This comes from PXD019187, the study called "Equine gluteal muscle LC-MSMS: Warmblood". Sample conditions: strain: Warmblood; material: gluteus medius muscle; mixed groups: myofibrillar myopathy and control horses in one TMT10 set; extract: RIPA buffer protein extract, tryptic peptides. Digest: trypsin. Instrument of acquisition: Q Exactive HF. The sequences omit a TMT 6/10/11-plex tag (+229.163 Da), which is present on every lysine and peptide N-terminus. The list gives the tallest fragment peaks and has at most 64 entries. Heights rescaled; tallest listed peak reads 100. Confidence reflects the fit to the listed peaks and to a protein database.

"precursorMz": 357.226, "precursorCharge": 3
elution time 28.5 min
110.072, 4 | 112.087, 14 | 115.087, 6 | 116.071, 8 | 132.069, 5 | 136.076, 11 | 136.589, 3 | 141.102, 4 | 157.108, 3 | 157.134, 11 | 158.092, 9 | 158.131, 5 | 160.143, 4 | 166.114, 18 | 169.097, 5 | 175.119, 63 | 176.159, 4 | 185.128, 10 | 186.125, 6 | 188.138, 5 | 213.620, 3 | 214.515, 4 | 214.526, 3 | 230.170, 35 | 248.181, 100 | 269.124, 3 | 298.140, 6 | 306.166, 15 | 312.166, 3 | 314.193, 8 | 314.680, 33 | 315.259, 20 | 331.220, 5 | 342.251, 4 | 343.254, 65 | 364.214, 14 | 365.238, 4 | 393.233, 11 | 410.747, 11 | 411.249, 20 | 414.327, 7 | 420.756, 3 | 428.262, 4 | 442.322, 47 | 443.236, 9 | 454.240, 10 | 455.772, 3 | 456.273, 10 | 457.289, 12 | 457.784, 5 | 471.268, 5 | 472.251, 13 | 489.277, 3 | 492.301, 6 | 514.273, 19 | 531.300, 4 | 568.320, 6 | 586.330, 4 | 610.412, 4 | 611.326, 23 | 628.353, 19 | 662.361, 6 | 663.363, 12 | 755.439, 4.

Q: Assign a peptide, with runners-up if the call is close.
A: LVPAERR
Confidence: 99%

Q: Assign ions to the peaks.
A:
- 112.087: imm R-NH3
- 141.102: internal PA-CO
- 157.108: y1-H2O
- 158.092: y1-NH3
- 166.114: y2(2+)
- 169.097: internal PA
- 175.119: y1
- 230.170: intact tag
- 298.140: internal PAE
- 306.166: y5-NH3(2+)
- 314.193: y2-NH3
- 314.680: y5(2+)
- 315.259: a1
- 331.220: y2
- 343.254: b1
- 364.214: y6(2+)
- 414.327: a2
- 442.322: b2
- 443.236: y3-NH3
- 454.240: internal PAER
- 514.273: y4-NH3
- 531.300: y4
- 610.412: b4
- 611.326: y5-NH3
- 628.353: y5

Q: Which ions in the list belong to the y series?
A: y1, y2, y4, y5 and y6.

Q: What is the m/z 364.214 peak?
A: The ion y6(2+) accounts for m/z 364.214: the last 6 residues (VPAERR), charge 2+.

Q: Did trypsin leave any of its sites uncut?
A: 1 missed, following R6.

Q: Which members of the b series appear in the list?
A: b1, b2 and b4.